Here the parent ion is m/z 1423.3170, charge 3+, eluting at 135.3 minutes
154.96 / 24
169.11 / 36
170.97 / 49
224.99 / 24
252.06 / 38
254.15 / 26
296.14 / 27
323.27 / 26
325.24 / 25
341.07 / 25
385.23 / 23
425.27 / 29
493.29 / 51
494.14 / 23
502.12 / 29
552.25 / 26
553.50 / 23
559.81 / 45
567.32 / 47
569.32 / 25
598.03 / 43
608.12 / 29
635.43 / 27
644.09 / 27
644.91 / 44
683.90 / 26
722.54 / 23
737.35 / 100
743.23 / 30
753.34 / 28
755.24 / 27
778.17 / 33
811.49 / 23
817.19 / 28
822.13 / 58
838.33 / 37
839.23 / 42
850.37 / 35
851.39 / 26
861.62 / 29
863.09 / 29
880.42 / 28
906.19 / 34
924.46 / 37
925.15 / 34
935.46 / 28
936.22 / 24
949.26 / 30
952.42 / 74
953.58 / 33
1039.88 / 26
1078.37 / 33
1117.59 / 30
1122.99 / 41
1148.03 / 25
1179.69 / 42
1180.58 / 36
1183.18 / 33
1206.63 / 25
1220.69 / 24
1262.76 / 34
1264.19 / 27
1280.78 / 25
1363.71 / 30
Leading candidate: DNTGNLSHIPGEWEAT(ph)PATASTDVLSNETTEVIEDGSTTK
How sure: 35%
Competing matches: DNTGNLSHIPGEWEATPATASTDVLS(ph)NETTEVIEDGSTTK (prob. 25%); DNTGNLSHIPGEWEATPATAS(ph)TDVLSNETTEVIEDGSTTK (prob. 10%); DNTGNLSHIPGEWEATPAT(ph)ASTDVLSNETTEVIEDGSTTK (prob. 5%)
Precursor neutral mass: 4266.929 Da
Fragment assignments (top candidate): 493.29 = y5, 608.12 = y6, 737.35 = y7, 850.37 = y8, 949.26 = y9, 1078.37 = y10, 1179.69 = y11, 502.12 = b5, 839.23 = b8, 952.42 = b9, 935.46 = b9-NH3, 1264.19 = b24-H2O++, 1280.78 = b25-H3PO4++ or y12, 953.58 = b9 13C, 1180.58 = y11 13C

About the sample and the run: This sample is of Saccharomyces cerevisiae origin. Digestion was done with trypsin. Instrument of acquisition: Orbitrap Fusion Lumos. Fragment masses are of low resolution, good to about 0.5 m/z.